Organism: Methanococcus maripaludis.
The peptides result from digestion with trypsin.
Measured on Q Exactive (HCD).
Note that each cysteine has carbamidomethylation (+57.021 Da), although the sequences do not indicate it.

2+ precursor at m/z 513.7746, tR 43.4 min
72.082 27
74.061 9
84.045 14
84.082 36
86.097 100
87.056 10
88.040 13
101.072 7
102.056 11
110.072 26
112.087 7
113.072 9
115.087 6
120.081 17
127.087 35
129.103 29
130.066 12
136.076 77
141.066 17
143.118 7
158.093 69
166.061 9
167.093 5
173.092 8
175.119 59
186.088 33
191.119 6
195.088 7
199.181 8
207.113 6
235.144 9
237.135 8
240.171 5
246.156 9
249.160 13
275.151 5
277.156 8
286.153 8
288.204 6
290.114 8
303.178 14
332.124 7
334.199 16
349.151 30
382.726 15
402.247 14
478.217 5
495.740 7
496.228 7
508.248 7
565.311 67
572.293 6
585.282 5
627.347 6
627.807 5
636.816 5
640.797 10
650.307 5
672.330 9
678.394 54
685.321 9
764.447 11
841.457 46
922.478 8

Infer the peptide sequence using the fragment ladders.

Precursor m/z 513.7746 at 2+ works out to 1025.535 Da neutral mass.

y-ion ladder, read starting at the C-terminus, from H2O plus a proton (19.018):
y1 175.119: +156.101 = R
y2 246.156: +71.037 = A
y3 303.178: +57.022 = G
y4 402.247: +99.069 = V
y5 565.311: +163.064 = Y
y6 678.394: +113.083 = L/I
y7 841.457: +163.063 = Y
Mass difference, last y ion to MH+: 185.08 = a gap that could be A + N, or G + Q

b series from the N-terminal end, starting value H+ (1.007):
b2 186.088: +185.081 = a gap that could be A + N, or G + Q
b3 349.151: +163.063 = Y

Putting the steps together: [gap 185.081]YLYVGAR. This is not a full sequence. Leu and Ile weigh the same, so both are written L.

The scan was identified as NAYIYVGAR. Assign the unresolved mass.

- NA: calculated 185.080, observed 185.081
Calculated mass 1025.529 Da; observed 1025.535 Da.

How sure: confident, 99%
Fragment ions: 175.12 [y1]; 246.16 [y2]; 303.18 [y3]; 402.25 [y4]; 565.31 [y5]; 678.39 [y6]; 841.46 [y7]; 186.09 [b2]; 349.15 [b3]; 286.15 [y3-NH3]; 332.12 [b3-NH3]; 87.06 [a1]; 158.09 [a2]; 249.16 [int YI-CO]; 277.16 [int YI]; 72.08 [imm. V]; 86.10 [imm. L/I]; 112.09 [imm. R-NH3]; 136.08 [imm. Y]